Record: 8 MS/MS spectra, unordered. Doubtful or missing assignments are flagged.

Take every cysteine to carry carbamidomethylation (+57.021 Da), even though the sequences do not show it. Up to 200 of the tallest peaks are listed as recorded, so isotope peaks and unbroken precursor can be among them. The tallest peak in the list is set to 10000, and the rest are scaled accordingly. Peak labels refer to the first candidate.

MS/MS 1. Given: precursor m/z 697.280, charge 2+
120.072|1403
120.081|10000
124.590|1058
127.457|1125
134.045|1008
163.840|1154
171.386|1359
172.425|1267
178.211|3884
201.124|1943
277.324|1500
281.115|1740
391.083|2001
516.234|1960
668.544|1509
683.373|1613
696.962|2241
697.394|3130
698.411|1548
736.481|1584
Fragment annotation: no ion series assigned
Sequence: unidentified

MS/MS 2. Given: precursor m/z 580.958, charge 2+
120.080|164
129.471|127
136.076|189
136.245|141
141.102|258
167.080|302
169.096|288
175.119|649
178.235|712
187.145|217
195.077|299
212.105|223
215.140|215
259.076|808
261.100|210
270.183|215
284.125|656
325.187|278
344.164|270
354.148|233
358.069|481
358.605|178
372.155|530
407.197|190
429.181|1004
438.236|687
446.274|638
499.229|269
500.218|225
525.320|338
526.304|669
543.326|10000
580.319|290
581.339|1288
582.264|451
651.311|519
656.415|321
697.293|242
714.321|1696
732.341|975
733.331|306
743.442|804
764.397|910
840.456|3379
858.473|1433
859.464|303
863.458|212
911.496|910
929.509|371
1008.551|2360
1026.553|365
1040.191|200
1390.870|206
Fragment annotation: no ion series assigned
Sequence: not identified

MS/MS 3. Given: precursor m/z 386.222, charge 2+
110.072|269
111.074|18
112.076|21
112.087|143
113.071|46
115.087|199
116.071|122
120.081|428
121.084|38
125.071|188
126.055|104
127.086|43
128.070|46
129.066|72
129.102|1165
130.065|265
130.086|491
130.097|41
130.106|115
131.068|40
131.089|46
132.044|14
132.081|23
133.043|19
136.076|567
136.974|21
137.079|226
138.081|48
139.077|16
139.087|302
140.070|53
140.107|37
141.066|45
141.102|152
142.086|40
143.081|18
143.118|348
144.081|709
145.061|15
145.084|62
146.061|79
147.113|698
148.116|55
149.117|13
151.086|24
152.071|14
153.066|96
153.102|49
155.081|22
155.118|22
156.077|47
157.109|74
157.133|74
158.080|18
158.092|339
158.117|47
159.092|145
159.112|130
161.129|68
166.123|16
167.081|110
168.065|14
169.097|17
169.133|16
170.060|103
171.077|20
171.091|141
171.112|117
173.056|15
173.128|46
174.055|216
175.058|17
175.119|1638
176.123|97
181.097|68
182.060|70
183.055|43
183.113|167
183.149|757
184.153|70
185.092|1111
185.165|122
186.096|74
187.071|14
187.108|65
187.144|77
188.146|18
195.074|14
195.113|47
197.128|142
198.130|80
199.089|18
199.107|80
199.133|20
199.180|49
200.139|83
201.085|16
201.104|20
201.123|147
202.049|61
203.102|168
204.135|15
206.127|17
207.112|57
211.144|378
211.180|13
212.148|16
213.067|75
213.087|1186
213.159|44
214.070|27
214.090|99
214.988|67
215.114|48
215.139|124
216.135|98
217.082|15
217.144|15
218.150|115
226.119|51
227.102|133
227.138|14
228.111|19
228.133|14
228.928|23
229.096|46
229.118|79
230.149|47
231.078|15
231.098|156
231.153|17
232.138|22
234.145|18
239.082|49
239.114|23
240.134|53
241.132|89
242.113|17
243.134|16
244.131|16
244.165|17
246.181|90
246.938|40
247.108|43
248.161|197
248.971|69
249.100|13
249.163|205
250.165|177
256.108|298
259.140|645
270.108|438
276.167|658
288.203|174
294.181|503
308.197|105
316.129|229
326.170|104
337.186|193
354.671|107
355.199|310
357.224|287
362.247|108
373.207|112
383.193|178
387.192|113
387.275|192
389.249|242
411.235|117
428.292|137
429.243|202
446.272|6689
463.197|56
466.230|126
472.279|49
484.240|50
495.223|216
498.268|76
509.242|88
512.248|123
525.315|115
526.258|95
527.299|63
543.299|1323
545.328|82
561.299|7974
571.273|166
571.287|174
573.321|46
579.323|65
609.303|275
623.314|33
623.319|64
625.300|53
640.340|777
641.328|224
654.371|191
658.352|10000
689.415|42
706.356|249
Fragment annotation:
* 175.119 = y1 +R
* 276.167 = y2 +T
* 389.249 = y3 +L
* 446.272 = y4 +G
* 561.299 = y5 +D
* 658.352 = y6 +P
* 211.144 = b2 +LP
* 326.170 = b3 +D
* 383.193 = b4 +G
* 157.109 = y1-H2O
* 158.092 = y1-NH3
* 259.140 = y2-NH3
* 429.243 = y4-NH3
* 640.340 = y6-H2O
* 641.328 = y6-NH3
* 183.149 = a2
* 355.199 = a4
* 143.118 = GL-CO internal
* 145.061 = DG-CO internal
* 171.112 = GL internal
* 173.056 = DG internal
* 185.092 = PD-CO internal
* 187.144 = LT-CO internal
* 197.128 = LT-H2O internal
* 213.087 = PD internal
* 215.139 = LT internal
* 270.108 = PDG internal
* 484.240 = PDGLT internal
* 112.087 = imm. R-NH3
* 176.123 = y1 13C
* 184.153 = a2 13C
* 186.096 = PD-CO internal 13C
* 188.146 = LT-CO internal 13C
* 212.148 = b2 13C
* 214.090 = PD internal 13C
Sequence: LPDGLTR - 0.95
Modifications: none
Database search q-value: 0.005

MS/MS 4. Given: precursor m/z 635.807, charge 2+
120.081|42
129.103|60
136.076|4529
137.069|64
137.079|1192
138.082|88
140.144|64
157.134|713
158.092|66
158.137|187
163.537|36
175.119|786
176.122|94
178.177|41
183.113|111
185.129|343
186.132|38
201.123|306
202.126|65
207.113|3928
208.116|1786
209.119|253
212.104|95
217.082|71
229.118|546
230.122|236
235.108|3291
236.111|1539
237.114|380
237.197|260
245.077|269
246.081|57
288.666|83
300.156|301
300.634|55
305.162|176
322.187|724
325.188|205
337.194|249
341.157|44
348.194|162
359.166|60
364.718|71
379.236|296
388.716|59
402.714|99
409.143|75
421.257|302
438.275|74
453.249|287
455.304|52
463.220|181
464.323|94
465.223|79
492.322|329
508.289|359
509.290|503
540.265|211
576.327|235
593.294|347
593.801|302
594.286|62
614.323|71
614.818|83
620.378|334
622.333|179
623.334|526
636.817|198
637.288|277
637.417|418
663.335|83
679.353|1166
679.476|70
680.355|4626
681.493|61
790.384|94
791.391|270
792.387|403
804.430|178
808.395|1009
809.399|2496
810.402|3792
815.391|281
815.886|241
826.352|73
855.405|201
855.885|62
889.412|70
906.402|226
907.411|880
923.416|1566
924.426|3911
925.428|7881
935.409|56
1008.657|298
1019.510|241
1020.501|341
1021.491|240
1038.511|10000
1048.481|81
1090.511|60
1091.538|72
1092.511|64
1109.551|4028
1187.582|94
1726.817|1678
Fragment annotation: no ion series assigned
Sequence: unknown

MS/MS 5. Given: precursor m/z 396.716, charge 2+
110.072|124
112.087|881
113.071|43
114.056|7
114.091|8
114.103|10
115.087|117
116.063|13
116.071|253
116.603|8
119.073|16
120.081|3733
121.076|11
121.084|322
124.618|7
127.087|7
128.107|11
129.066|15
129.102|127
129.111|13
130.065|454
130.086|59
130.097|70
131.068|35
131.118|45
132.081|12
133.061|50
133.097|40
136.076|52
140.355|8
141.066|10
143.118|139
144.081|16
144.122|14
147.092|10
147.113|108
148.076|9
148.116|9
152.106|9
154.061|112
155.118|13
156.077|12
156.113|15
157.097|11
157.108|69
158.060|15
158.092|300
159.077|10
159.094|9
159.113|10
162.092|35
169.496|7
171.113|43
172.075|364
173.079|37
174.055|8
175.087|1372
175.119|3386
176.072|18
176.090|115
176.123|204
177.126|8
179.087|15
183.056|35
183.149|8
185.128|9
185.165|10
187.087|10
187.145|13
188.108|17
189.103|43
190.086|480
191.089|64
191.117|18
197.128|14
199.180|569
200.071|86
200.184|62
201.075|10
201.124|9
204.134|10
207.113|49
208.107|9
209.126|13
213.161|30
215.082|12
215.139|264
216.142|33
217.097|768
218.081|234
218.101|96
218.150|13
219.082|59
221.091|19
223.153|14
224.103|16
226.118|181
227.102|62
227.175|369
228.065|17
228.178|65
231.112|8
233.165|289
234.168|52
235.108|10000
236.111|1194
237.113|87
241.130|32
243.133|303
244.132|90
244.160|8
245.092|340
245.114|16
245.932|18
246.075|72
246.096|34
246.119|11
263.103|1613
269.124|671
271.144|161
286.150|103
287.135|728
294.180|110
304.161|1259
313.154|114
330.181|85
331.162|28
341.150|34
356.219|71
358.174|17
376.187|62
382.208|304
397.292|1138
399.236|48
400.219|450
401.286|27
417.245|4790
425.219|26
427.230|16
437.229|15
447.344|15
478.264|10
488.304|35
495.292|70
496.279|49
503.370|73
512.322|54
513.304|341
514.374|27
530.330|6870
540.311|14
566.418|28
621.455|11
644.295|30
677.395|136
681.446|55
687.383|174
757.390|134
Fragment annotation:
* 147.113 = y1 +K
* 204.134 = y2 +G
* 417.245 = y4 +VN
* 209.126 = y4²⁺
* 530.330 = y5 +I
* 677.395 = y6 +F
* 263.103 = b2 +DF
* 376.187 = b3 +I
* 129.102 = y1-H2O
* 130.086 = y1-NH3
* 399.236 = y4-H2O
* 400.219 = y4-NH3
* 513.304 = y5-NH3
* 245.092 = b2-H2O
* 358.174 = b3-H2O
* 235.108 = a2
* 185.165 = IV-CO internal
* 213.161 = IV internal
* 120.081 = imm. F
* 121.084 = imm. F 13C
* 148.116 = y1 13C
* 236.111 = a2 13C
* 237.113 = a2 13C2
Sequence: DFIVNGK - 0.65

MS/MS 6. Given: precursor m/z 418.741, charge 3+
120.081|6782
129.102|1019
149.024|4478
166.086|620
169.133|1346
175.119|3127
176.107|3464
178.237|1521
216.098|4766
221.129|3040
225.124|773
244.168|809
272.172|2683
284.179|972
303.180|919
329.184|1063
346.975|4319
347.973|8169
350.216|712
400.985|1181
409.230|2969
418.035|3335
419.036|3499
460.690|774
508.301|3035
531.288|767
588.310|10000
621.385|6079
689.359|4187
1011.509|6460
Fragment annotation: no ion series assigned
Sequence: no confident match

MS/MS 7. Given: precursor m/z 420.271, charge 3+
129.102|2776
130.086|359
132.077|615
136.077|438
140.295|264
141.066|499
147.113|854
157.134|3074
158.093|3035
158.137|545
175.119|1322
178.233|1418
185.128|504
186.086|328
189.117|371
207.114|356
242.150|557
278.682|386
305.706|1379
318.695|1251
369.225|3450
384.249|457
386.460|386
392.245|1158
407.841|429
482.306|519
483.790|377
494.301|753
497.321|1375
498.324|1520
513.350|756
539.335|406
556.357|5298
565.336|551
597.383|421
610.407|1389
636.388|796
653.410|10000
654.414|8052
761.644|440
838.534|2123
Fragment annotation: no ion series assigned
Sequence: no confident match

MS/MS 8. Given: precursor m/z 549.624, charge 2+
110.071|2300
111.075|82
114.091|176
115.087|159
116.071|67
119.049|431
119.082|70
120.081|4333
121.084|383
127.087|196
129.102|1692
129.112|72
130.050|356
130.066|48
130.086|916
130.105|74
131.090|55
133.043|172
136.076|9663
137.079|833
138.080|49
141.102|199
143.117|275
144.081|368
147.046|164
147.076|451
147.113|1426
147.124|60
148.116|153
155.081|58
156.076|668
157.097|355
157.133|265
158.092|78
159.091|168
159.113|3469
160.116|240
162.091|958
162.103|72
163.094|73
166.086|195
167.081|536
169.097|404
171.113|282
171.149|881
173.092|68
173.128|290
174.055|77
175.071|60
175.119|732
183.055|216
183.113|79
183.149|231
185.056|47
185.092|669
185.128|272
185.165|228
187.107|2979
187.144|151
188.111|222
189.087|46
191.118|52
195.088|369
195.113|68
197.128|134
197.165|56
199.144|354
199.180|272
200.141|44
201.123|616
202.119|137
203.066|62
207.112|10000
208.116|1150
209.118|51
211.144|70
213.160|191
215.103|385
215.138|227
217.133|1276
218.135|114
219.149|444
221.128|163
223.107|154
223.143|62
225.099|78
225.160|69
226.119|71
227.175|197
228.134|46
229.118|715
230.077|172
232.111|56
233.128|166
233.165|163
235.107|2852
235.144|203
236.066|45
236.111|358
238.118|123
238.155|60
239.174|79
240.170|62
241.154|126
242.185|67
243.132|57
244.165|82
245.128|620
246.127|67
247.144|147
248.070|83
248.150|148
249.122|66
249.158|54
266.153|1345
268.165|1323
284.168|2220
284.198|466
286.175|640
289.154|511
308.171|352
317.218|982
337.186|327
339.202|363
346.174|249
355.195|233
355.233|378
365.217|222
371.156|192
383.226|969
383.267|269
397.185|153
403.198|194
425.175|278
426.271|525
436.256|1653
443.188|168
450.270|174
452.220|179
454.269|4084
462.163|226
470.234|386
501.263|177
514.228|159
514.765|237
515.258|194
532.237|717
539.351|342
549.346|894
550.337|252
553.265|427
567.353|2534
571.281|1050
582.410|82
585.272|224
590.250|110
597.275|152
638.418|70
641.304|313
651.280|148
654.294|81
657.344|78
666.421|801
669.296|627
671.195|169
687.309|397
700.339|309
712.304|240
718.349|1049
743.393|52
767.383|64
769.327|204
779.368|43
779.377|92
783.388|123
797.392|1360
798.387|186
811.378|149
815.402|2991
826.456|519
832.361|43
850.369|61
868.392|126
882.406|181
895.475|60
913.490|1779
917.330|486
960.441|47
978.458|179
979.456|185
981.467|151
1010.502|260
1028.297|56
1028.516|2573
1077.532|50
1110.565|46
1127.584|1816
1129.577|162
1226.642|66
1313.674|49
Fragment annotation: no ion series assigned
Sequence: unknown

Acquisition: The study covers Spodoptera frugiperda and Trichoplusia ni. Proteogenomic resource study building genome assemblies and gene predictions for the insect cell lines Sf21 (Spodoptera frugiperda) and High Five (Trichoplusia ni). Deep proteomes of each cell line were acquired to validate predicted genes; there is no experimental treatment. Cleavage enzyme: trypsin. Charge deconvolution was applied to those fragments whose charge was readable.